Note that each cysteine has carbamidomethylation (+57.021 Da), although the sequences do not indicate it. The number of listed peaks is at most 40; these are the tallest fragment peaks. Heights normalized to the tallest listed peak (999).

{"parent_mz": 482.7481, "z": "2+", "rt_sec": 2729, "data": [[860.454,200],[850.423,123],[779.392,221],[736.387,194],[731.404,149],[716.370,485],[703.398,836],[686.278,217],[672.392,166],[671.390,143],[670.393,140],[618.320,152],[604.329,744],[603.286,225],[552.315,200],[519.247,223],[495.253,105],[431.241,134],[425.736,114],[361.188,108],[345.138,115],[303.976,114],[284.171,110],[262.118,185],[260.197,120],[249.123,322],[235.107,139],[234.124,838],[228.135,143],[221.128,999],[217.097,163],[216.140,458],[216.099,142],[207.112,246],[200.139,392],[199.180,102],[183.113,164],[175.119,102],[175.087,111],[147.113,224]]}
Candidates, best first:
1) TFIGDFHK - good
Mods: none | Chemical formula: C46H65N11O12 | Precursor error: +0.2 ppm | Share of listed intensity explained: 25% | Bond coverage: 5 of 7 | Order not shown by the fragments: T1-F2, G4-D5
Annotation:
147.113  y1
221.128  a2
249.123  b2
284.171  y2
431.241  y3
603.286  y5
716.370  y6

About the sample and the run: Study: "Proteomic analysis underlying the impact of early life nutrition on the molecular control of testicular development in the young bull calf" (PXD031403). Sample species: Bos taurus. Experimental condition: material: testes parenchyma. Protease: trypsin. Measured on Q Exactive (HCD).